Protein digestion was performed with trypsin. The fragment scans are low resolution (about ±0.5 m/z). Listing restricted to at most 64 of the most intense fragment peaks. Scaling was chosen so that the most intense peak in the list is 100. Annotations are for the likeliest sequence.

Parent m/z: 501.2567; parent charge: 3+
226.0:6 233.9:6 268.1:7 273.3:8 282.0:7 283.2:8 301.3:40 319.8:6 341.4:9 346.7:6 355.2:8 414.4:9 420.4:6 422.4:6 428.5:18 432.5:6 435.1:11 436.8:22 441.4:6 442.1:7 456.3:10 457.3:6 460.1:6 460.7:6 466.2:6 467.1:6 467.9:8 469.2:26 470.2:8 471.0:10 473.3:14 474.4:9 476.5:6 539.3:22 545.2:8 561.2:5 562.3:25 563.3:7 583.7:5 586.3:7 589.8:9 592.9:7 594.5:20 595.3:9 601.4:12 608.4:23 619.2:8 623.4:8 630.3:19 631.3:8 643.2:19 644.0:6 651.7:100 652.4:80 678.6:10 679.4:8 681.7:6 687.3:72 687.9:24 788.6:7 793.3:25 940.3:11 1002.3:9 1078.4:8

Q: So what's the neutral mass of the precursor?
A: The expression (m/z − 1.00728) × 3 evaluates to 1500.748 Da.

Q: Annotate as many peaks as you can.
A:
301.3,y3
630.3,y6
793.3,y7
471.0,y8(2+)
539.3,y9(2+)
651.7,y11(2+)
435.1,y11(3+)
687.3,y12(2+)
562.3,b5
355.2,b6(2+)
436.8,b7(2+)
601.4,b10(2+)
283.2,y3-H2O
594.5,y10-H2O(2+)
545.2,b5-NH3
563.3,b5 13C
631.3,y6 13C

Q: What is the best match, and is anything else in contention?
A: KAPQHFYNSQPGK
ID confidence: secure, 99%
Other contenders: -

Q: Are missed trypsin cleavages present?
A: After K1; 1 in total.

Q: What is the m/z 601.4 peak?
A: m/z 601.4, ion b10(2+), the first 10 residues (KAPQHFYNSQ), charge 2+.

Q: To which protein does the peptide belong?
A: Acetyl-coenzyme A synthetase 2 (ACS2, P52910), residues 19 to 31.